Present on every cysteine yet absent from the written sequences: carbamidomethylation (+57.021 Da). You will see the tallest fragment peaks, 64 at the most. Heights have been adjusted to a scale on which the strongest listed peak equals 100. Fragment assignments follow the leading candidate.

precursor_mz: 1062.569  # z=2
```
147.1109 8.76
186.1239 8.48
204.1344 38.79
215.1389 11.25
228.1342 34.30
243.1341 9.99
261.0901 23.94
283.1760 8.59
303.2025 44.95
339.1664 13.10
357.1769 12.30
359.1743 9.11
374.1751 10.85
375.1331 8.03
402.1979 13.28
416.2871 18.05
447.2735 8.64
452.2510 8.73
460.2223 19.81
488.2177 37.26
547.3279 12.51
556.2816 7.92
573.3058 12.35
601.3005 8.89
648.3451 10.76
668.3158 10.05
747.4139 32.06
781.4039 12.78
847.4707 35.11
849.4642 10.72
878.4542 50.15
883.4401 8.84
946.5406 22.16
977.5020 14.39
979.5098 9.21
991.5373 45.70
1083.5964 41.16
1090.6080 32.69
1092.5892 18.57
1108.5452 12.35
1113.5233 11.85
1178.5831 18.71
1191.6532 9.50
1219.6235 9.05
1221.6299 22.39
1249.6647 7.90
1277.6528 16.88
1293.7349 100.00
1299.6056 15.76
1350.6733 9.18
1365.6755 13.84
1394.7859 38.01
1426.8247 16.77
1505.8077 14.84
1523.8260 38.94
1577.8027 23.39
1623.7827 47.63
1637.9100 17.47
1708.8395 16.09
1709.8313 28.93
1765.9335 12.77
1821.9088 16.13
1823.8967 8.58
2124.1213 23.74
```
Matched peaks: {"147.11": "y1 +K", "204.13": "y2 +G", "303.20": "y3 +V", "416.29": "y4 +I", "547.33": "y5 +M", "847.47": "y8 +SNV", "946.54": "y9 +V", "1083.60": "y10 +H", "1293.73": "y12 +PI", "1394.79": "y13 +T", "1523.83": "y14 +E", "228.13": "b3 +GGI", "359.17": "b4 +M", "488.22": "b5 +E", "601.30": "b6 +I", "1178.58": "b11", "1277.65": "b12 +V", "1577.80": "b15 +SNV", "1708.84": "b16 +M", "1821.91": "b17 +I", "186.12": "y2-18", "1505.81": "y14-18", "460.22": "a5", "573.31": "a6", "1249.66": "a12", "2124.12": "p", "215.14": "internal-EI-28", "243.13": "internal-EI", "261.09": "internal-ME", "374.18": "internal-IME", "447.27": "internal-PIHV", "648.35": "internal-PIHVSN", "1709.83": "b16 isotope"}
Sequence: GGIMEIETPIHVSNVMIVGK - very high, 99%
Modified residues: none
Molecular formula: C93H158N24O28S2
Theoretical neutral mass: 2123.1119 Da
Cleavages seen: 14 of 19
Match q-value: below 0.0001
Protein: Large ribosomal subunit protein uL24 (rplX, A0A0B7H208)
Neutral mass: 2123.123 Da

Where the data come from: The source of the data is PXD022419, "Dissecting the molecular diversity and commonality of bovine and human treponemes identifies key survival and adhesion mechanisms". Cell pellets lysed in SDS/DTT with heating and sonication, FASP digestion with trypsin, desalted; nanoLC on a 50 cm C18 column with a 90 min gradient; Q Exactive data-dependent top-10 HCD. The sample: organism: Treponema phagedenis; material: cell pellet. Digested with trypsin. Measurements were performed with Q Exactive as the instrument.